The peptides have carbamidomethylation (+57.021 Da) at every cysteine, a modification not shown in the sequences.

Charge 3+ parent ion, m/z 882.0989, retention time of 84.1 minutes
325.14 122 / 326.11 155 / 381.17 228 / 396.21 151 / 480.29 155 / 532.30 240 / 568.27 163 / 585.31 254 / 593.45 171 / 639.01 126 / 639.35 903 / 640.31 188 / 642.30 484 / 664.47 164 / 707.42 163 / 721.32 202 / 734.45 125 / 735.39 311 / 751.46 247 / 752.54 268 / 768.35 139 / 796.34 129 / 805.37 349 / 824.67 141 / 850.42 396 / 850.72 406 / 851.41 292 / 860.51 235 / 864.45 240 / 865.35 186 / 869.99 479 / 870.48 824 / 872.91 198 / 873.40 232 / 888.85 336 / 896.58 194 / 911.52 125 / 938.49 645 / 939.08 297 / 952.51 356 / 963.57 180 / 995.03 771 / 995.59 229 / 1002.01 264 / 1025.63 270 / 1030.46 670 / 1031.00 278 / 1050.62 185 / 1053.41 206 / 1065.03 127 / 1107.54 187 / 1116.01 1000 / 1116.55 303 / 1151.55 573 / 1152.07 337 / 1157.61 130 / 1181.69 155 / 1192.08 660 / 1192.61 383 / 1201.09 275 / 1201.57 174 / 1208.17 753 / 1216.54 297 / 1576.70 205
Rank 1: QTIAGNALVGSYCQMSNQGALVHPK
Estimated probability: 0.99
Close rivals: -
PTMs: only the fixed ones
Elemental formula: C112H182N34O36S2
Theoretical neutral mass: 2643.2897 Da
Error: -5.6 ppm
Bonds covered: 18 of 24
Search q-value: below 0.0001
Protein: Eukaryotic translation initiation factor 6 (EIF6, A0AB34IBB6)
Species: Prymnesium parvum
Order not shown by the fragments: Q1-T2, G5-N6, S11-Y12, C13-Q14, N17-Q18, P24-K25
Labelled peaks: 325.14 b3-H2O, 326.11 b3-NH3, 381.17 y3, 396.21 b4-H2O, 480.29 y4, 568.27 b6-NH3 or y15-H2O 3+, 585.31 b6, 593.45 y5, 639.35 b7-NH3, 640.31 b7-NH3 isotope, 664.47 y6, 721.32 y7, 735.39 y13 2+, 751.46 b8-H2O, 768.35 y22 3+, 850.42 b9-H2O, 860.51 y15 2+, 888.85 y16 2+, 938.49 y17 2+, 963.57 y9, 995.03 y18 2+, 1030.46 y19 2+, 1050.62 y10, 1116.01 y21 2+, 1151.55 y22 2+, 1157.61 b12-H2O, 1181.69 y11, 1192.08 b23-H2O 2+, 1201.09 b23 2+, 1208.17 y23 2+, 1576.70 b15-H2O

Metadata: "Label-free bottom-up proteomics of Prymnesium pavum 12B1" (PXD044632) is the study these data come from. Species of origin: Prymnesium parvum. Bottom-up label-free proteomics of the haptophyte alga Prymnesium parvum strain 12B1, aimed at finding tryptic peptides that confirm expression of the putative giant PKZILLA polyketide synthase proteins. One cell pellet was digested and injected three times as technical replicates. Conditions of this sample: strain: 12B1; material: lyophilized cell pellet; extract: tryptic peptides (urea/SDS lysate). Proteins were proteolysed with trypsin. Spectra were acquired by CID fragmentation; the instrument was Orbitrap Fusion. Fragments were measured at unit resolution, so match them within 0.5 m/z.